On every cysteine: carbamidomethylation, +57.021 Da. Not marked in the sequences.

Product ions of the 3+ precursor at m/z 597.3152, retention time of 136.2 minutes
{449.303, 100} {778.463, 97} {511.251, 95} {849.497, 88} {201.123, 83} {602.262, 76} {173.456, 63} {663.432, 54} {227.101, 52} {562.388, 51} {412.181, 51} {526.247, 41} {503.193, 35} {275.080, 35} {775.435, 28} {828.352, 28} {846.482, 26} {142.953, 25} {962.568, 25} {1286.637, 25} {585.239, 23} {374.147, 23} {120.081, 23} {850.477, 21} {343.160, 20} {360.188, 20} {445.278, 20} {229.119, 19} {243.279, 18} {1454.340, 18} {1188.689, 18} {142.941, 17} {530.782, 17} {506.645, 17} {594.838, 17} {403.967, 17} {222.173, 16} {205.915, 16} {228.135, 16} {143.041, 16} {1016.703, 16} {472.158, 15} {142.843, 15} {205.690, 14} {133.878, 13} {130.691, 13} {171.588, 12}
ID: DLNCVPEIADTLGAVAK(+4.03), 0.99
Mods: a SILAC label on K17 | Monoisotopic mass: 1788.9230 Da | Protein: Protein arginine N-methyltransferase 5 (PRMT5, O14744) | Protein positions: 19-35 | Measured neutral mass: 1788.924 Da | Residues the ladder does not order: D1-L2, P6-E7, G13-V15, A16-K17
Peak assignments: y5 at 449.303; y8 at 778.463; y9 at 849.497; a2 at 201.123; b5 at 602.262; y7 at 663.432; int(PE) at 227.101; y6 at 562.388; int(PEIAD) at 526.247; b4 at 503.193; int(NC) at 275.080; b7 at 828.352; y10 at 962.568; b5-NH3 at 585.239; int(NCV) at 374.147; b3 at 343.160; b2 at 229.119; y12 at 1188.689; y12++ at 594.838; y2 at 222.173; int(LN) at 228.135

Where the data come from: Taxon: Homo sapiens. Conditions of this sample: strain: HEK293T; material: cells; extract: FLAG pull-down of PP7-tagged RNA. The enzyme used for digestion was trypsin. MS instrument: Orbitrap Fusion | fragmentation: HCD.